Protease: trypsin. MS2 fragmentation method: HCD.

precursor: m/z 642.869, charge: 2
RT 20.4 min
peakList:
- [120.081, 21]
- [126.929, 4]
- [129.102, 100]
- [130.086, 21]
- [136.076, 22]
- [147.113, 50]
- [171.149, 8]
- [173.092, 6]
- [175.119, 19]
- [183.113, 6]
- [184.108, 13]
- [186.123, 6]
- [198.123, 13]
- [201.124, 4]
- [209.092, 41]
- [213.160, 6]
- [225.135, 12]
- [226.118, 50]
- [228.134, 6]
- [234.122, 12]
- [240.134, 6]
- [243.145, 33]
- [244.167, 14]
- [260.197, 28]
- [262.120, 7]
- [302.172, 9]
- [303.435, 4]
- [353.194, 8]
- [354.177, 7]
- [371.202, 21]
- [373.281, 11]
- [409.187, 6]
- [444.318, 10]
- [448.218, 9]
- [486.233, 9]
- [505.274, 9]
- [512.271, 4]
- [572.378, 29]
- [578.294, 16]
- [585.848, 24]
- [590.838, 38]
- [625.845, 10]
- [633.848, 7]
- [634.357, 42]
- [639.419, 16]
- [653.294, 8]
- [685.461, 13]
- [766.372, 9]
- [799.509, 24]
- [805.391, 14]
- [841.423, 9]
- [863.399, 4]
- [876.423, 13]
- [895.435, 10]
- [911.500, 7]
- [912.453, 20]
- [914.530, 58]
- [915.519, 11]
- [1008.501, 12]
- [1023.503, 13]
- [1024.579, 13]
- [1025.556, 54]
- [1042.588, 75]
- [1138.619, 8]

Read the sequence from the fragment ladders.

With m/z 642.869 and charge 2+, the precursor has a neutral mass of 1283.723 Da.

y series, reading in from the C-terminus, initial value water plus a proton (19.018):
y1 147.113: +128.095 = K
y2 260.197: +113.084 = L/I
y3 373.281: +113.084 = L/I
y4 444.318: +71.037 = A
y ion 572.378: +128.060 = a gap (could be Q, or A + G, in either order)
y ion 685.461: +113.083 = L/I
y ion 799.509: +114.048 = N
y ion 914.530: +115.021 = D
y ion 1042.588: +128.058 = Q
From the last y ion up to MH+: 242.14 = a gap (could be E + L/I, or K + N, in either order)

With a proton (1.007) as the starting point, the b ladder from the N-terminus reads:
b2 243.145: +242.138 = a gap (could be E + L/I, or K + N, in either order)
b3 371.202: +128.057 = Q
b4 486.233: +115.031 = D
b ion 841.423: +355.190 = an unresolved gap
b ion 912.453: +71.030 = A
b ion 1138.619: +226.166 = perhaps L/I + L/I
From the end of the b ladder to the whole peptide (MH+, less water): 128.10 = K

Result: <gap 242.138>QDNL<gap 128.060>ALLK, incomplete where a mass is shown. L = Leu or Ile.

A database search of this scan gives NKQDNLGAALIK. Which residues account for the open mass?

The gap of 242.138 is NK, calculated 242.138.
The gap of 128.060 is GA, calculated 128.059.
Its calculated mass is 1283.720 Da, and the precursor gives 1283.723.

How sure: high, 99%
Labelled peaks:
129.102 y1-18
1042.588 y10
914.530 y9
147.113 y1
226.118 b2-17
634.357 prec-17^2
243.145 b2
572.378 y6
260.197 y2
585.848 y11^2
799.509 y8
130.086 y1-17
371.202 b3
912.453 b9
1024.579 y10-18
685.461 y7
1008.501 b10-17
225.135 b2-18
373.281 y3
444.318 y4
895.435 b9-17
448.218 b9-17^2
486.233 b4
841.423 b8
1138.619 b11
353.194 b3-18
354.177 b3-17
228.134 internal NL